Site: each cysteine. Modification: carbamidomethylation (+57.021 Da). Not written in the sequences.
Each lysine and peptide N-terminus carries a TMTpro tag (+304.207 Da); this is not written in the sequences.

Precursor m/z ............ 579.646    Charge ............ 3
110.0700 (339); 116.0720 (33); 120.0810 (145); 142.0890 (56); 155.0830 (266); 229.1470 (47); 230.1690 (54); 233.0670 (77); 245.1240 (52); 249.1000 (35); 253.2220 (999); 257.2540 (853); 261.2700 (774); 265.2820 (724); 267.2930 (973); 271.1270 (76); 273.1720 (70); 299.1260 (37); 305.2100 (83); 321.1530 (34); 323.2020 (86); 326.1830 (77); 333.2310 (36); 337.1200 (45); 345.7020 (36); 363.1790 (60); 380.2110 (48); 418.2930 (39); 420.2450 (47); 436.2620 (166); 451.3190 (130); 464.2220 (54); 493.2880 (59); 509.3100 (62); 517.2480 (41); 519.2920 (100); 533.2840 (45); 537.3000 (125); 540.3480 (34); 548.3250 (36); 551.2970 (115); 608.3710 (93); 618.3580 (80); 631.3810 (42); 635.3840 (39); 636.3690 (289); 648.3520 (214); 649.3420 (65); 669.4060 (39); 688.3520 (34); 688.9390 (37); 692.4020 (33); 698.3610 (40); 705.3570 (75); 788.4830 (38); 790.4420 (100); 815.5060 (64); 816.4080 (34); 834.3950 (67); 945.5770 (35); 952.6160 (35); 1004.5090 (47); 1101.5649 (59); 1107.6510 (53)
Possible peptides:
1. MTVPGLEGPPQHGL | high
Matched intensity: 25%
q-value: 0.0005
Measured neutral mass: 1735.916 Da
Peptide ends: one end was not made by the enzyme
Ions assigned: 110.0700 is imm H | 326.1830 is y3 | 363.1790 is internal-PQH | 436.2620 is b1 | 509.3100 is a2 | 517.2480 is internal-PPQHG | 519.2920 is b2-H2O | 537.3000 is b2 | 551.2970 is y5 | 608.3710 is a3 | 618.3580 is b3-H2O | 636.3690 is b3 | 648.3520 is y6 | 688.3520 is y7-NH3 | 705.3570 is y7 | 790.4420 is b5 | 816.4080 is y8-H2O | 834.3950 is y8 | 1004.5090 is y10 | 1101.5649 is y11

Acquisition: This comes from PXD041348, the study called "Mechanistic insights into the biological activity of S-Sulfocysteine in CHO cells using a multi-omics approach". Sample source (organism): Cricetulus griseus. Recorded for this sample: run type: fraction series; strain: CHO-K1 GS; material: cells; extract: tryptic peptides, high pH reversed-phase fraction; fraction: fraction 3. Proteolysis: trypsin. MS instrument: timsTOF Pro.